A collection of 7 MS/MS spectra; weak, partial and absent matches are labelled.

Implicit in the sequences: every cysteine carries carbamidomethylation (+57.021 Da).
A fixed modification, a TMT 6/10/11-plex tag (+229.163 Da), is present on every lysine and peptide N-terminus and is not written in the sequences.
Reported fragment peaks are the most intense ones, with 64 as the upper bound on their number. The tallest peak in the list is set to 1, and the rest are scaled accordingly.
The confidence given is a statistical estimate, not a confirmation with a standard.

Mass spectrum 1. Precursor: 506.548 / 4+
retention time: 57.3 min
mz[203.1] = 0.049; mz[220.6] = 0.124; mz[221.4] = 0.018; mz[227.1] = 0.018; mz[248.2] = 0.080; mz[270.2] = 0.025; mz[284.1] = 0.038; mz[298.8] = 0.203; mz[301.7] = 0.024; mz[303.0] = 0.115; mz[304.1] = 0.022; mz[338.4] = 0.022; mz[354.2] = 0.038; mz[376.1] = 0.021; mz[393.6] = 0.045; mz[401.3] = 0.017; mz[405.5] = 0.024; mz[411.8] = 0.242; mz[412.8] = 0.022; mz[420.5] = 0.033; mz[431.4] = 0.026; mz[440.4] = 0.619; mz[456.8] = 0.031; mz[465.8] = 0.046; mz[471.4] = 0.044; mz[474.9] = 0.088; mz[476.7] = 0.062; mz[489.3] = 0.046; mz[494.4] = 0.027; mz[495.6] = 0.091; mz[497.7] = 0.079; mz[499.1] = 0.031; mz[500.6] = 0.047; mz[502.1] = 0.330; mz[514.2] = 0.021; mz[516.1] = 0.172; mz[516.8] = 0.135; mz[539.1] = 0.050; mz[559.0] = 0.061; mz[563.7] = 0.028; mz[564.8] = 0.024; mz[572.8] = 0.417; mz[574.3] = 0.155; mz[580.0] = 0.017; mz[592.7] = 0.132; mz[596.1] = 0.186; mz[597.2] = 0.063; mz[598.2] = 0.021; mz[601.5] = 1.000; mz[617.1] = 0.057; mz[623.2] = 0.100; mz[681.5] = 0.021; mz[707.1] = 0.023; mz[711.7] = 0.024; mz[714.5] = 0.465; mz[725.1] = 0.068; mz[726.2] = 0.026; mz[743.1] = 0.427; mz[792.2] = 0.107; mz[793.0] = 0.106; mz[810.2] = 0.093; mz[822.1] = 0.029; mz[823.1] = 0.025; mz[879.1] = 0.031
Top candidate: Y(+79.97)KNRTILGYK (80%); alternatively YKNRT(+79.97)ILGYK (15%)
Annotated peaks (top candidate): y3++ at 298.8 | y1 at 376.1 | y5++ at 411.8 | b8+++ at 495.6 | prec-H2O++++ at 502.1 | b5-H2O++ or b5-NH3++ at 592.7 | y3 at 596.1 | y3 isotope at 597.2 | b5++ at 601.5 | b7++ at 714.5 | b8++ at 743.1

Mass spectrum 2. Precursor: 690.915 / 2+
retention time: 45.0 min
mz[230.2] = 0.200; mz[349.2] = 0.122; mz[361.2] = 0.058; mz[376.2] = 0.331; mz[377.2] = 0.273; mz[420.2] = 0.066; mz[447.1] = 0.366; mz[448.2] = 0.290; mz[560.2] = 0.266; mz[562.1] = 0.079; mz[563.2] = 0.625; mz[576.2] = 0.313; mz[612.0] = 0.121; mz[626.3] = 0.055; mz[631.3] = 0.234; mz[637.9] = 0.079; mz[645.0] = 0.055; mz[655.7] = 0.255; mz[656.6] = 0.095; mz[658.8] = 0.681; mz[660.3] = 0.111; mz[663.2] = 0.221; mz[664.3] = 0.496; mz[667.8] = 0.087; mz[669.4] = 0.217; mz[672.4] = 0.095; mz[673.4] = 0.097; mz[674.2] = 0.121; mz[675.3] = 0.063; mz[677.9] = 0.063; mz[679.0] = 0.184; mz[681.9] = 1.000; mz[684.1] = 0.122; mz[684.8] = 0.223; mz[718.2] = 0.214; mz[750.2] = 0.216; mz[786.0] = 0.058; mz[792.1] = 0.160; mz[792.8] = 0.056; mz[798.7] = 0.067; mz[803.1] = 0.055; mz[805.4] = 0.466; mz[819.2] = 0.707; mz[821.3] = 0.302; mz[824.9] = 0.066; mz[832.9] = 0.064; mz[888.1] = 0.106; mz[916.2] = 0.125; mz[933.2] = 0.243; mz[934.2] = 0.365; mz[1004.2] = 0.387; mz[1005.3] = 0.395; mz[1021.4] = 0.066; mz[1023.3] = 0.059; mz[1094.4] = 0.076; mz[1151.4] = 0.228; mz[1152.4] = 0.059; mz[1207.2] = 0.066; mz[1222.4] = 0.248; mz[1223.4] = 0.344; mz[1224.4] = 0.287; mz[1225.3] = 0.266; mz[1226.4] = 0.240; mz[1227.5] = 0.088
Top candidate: FAQSSALAK (99%)
Mods: only the fixed ones
Elemental formula: C57[13C]8H107N13[15N]2O17
Monoisotopic mass: 1379.8178 Da
Bonds covered: 8 of 8
Species: Mus musculus
Annotated peaks: a1 at 349.2 | y1 at 376.2 | a2 at 420.2 | y2 at 447.1 | y3 at 560.2 | b3 at 576.2 | y4 at 631.3 | b4-H2O at 645.0 | b4 at 663.2 | prec-H2O++ at 681.9 | y5 at 718.2 | b5 at 750.2 | b6-H2O at 803.1 | y6 at 805.4 | b6 at 821.3 | y7 at 933.2 | b7 at 934.2 | y8 at 1004.2 | b8 at 1005.3

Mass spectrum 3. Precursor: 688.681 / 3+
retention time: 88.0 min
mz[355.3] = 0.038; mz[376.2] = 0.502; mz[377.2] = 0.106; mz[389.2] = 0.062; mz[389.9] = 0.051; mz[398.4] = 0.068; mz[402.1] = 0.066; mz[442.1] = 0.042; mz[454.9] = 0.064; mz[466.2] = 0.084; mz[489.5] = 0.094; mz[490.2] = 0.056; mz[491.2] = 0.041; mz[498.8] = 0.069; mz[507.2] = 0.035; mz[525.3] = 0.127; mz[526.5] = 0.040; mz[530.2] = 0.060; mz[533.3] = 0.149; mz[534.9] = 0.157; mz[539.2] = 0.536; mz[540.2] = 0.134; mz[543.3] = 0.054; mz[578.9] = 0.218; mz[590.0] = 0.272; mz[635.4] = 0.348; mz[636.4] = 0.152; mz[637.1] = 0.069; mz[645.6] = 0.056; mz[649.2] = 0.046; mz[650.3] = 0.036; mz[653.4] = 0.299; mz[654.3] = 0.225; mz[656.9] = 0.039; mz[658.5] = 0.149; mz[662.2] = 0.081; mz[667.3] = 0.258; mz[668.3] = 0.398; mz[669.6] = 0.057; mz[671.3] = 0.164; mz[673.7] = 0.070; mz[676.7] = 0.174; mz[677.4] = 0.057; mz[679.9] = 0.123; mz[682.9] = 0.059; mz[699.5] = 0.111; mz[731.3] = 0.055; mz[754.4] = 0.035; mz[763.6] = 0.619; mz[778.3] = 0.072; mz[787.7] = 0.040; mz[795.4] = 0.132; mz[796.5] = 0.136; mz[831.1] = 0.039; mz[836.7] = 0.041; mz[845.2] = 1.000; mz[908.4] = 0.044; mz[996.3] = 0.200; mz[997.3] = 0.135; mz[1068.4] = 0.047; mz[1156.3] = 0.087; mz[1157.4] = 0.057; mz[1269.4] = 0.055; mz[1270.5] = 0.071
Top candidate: QDYCSICLQQYK (99%)
Mods: only the fixed ones
Elemental formula: C84[13C]8H144N20[15N]2O27S2
Monoisotopic mass: 2063.0222 Da
Bonds covered: 7 of 11
Species: Mus musculus
Annotated peaks: y1 at 376.2 | y1 isotope at 377.2 | b6++ at 498.8 | y6++ at 534.9 | y2 at 539.2 | y2 isotope at 540.2 | b7++ at 578.9 | b8++ at 635.4 | y3-H2O at 649.2 | y3 at 667.3 | b9++ at 699.5 | b10++ at 763.6 | y4 at 795.4 | y10++ at 796.5 | b11++ at 845.2 | y5 at 908.4 | b6 at 996.3 | b6 isotope at 997.3 | y6 at 1068.4 | b7 at 1156.3 | b7 isotope at 1157.4 | b8 at 1269.4

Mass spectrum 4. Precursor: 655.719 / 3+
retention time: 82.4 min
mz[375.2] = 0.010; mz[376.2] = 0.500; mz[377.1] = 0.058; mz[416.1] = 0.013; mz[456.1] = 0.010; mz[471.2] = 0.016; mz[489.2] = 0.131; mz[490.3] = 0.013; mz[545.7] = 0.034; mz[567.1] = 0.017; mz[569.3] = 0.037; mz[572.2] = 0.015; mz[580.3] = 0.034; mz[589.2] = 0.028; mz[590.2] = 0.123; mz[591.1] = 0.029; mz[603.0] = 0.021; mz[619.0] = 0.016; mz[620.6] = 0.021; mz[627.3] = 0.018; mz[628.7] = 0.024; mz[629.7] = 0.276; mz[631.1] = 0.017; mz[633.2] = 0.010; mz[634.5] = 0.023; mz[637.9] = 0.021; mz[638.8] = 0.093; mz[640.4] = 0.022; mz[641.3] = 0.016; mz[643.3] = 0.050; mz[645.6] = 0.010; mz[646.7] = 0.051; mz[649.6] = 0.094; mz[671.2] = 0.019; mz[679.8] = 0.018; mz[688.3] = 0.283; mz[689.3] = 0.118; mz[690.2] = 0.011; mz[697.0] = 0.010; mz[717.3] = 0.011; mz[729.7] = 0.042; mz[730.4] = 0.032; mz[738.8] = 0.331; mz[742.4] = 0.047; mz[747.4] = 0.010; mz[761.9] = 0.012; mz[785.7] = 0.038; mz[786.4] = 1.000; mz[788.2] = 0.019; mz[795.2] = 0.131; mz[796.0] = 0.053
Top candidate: AESGQQLFSVVTLK (90%)
Mods: only the fixed ones
Elemental formula: C83[13C]8H151N19[15N]2O26
Monoisotopic mass: 1964.1348 Da
Bonds covered: 6 of 13
Species: Mus musculus
Annotated peaks: y1 at 376.2 | y1 isotope at 377.1 | y2 at 489.2 | y2 isotope at 490.3 | b8++ at 545.7 | b9++ at 589.2 | y3 at 590.2 | y3 isotope at 591.1 | b10-H2O++ at 629.7 | b10++ at 638.8 | prec-H2O+++ at 649.6 | b11++ at 688.3 | b12++ at 738.8 | b13-H2O++ at 786.4 | b13++ at 795.2

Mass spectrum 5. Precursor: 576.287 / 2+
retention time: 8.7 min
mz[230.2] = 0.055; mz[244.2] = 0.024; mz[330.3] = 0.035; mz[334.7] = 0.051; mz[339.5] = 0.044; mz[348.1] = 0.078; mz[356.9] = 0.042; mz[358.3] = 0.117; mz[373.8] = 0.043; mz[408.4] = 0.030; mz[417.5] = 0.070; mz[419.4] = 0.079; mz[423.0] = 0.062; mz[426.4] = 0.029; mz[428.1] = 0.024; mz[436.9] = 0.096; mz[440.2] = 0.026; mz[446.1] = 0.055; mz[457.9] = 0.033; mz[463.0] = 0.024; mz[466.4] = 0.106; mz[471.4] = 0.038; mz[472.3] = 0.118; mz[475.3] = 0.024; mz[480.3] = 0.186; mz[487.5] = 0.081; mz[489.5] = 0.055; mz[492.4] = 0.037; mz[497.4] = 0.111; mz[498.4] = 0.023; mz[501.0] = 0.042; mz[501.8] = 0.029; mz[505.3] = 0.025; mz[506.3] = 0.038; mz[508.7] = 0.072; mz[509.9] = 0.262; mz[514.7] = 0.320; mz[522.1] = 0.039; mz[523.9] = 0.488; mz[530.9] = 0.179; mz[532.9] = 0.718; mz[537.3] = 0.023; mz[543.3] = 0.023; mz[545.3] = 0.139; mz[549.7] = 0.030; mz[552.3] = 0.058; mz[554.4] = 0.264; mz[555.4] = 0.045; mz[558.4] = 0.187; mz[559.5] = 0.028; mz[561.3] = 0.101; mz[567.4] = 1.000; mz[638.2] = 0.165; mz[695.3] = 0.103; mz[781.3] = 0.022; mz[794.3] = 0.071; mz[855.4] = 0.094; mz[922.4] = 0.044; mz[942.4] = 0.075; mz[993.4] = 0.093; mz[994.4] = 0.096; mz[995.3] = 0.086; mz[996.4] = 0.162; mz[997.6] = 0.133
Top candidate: QRPTCSSS (98%)
Mods: only the fixed ones
Elemental formula: C42[13C]4H79N14[15N]O17S
Monoisotopic mass: 1150.5604 Da
Bonds covered: 6 of 7
Species: Mus musculus
Annotated peaks: a1 at 330.3 | b1 at 358.3 | b5++ at 436.9 | y4 at 440.2 | b6++ at 480.3 | b2-NH3 at 497.4 | b2-NH3 isotope at 498.4 | b2 or b7-H2O++ at 514.7 | b7++ at 523.9 | prec-H2O++ at 567.4 | y6 at 638.2 | b4-NH3 at 695.3 | y7 at 794.3 | b5-NH3 at 855.4

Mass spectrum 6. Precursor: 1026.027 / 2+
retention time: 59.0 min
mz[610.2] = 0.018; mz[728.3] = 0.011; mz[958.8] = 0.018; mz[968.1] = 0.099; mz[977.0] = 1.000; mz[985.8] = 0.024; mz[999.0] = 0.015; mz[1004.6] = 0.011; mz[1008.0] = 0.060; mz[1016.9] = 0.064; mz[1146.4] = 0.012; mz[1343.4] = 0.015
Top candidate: TGVIQTSTEQS(+79.97)FSK (35%); alternatively TGVIQTS(+79.97)TEQSFSK (10%); alternatively TGVIQTSTEQSFS(+79.97)K (5%)
Annotated peaks (top candidate): y3 at 610.2 | b5 at 728.3 | prec-H3PO4++ at 977.0 | prec-H2O++ at 1016.9 | b9 at 1146.4 | b11-H3PO4 at 1343.4

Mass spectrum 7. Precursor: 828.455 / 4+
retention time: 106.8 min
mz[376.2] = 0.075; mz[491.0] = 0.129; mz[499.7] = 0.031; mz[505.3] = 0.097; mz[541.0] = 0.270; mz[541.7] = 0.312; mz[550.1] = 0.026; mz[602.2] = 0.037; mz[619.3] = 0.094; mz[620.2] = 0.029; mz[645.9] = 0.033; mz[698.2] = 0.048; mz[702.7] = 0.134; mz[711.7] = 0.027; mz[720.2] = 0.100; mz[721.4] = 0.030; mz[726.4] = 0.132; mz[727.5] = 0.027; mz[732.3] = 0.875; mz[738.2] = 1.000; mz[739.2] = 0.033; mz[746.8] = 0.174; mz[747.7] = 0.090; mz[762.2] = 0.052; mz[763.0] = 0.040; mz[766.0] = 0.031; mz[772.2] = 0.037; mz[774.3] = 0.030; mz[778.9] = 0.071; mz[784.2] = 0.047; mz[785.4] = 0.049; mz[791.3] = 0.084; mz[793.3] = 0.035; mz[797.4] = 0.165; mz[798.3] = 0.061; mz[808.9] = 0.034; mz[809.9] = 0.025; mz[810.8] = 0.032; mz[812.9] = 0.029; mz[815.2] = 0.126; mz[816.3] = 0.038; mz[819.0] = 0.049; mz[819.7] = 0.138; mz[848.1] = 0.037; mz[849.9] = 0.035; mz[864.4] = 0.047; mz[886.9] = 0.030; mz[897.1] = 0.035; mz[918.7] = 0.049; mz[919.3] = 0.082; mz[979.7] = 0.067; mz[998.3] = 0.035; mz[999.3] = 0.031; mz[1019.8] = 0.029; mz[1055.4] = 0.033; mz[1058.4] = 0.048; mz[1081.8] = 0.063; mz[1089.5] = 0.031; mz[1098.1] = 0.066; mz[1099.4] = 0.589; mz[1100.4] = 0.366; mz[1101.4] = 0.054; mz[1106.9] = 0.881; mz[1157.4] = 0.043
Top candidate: YYLDITTPPTPLQLQQFASLATNEK (90%)
Mods: only the fixed ones
Elemental formula: C147[13C]8H242N32[15N]2O45
Monoisotopic mass: 3309.7902 Da
Bonds covered: 7 of 24
Species: Mus musculus
Annotated peaks: y1 at 376.2 | y2 at 505.3 | y3 at 619.3 | y3 isotope at 620.2 | y4 at 720.2 | y4 isotope at 721.4 | b4 at 784.2 | y5 at 791.3 | b7 at 1099.4 | b7 isotope at 1100.4 | y18++ at 1106.9

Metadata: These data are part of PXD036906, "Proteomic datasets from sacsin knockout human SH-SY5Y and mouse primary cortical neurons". Derived from Mus musculus. The study asks how loss of sacsin, the protein mutated in the inherited cerebellar ataxia ARSACS, causes cellular deficits. Sacsin knockout and wild type human SH-SY5Y cells and mouse primary cortical neurons were profiled by proteome, phosphoproteome, kinome and surfaceome analyses. The single run here is a TMT-multiplexed primary neuron proteome search result that combines both genotypes. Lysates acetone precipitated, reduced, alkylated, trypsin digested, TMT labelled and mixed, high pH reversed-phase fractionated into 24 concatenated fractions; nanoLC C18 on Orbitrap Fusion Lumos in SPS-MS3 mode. Enzyme used for proteolysis: trypsin. The spectra were recorded with CID fragmentation. MS2 resolution: low (0.5 m/z tolerance).